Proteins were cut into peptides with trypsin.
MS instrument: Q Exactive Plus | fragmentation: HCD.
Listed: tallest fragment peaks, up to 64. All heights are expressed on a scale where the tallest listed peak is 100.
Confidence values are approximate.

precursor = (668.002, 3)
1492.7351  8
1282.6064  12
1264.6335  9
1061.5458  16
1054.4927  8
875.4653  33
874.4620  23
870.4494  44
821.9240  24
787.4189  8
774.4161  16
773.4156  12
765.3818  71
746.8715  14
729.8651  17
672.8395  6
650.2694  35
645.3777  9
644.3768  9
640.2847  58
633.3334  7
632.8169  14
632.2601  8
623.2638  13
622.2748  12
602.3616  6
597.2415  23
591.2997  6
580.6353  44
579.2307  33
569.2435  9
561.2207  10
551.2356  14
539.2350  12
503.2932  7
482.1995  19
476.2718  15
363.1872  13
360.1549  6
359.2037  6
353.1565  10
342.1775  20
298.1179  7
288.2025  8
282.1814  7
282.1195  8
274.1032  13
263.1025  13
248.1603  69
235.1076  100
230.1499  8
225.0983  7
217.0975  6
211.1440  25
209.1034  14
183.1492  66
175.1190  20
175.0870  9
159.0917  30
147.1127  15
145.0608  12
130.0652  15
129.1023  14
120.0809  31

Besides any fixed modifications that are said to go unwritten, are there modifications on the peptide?
Modifications to report: none.

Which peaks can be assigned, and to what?
147.1127 = y1, 248.1603 = y2, 363.1872 = y3, 476.2718 = y4, 591.2997 = y5, 787.4189 = y7, 672.8395 = y12++, 729.8651 = y13++, 765.3818 = y14++, 821.9240 = y15++, 870.4494 = y16++, 580.6353 = y16+++, 263.1025 = b2, 360.1549 = b3, 129.1023 = y1-H2O, 230.1499 = y2-H2O, 235.1076 = a2, 282.1814 = internal PIA, 120.0809 = immonium F

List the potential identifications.
DFPIANGERQSPVDIDTK
ID confidence: 0.99